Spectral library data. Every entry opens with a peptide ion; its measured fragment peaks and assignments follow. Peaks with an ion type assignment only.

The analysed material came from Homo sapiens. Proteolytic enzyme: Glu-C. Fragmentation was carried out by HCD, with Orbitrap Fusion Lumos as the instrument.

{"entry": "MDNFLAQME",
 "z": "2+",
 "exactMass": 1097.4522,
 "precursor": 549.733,
 "peakList": [[148.062,100,"y1"],[86.097,72,"immonium L/I"],[279.104,53,"y2"],[104.054,48,"immonium M"],[120.082,43,"immonium F"],[84.045,31,"immonium E-H2O"],[130.051,29,"y1-H2O"],[361.122,21,"b3"],[102.056,21,"immonium E"],[508.193,19,"b4"],[621.277,15,"b5"],[101.072,14,"immonium Q"],[377.150,13,"int DNF"],[480.198,11,"a4"],[389.154,10,"y3-H2O"]]}
Reliability: almost certain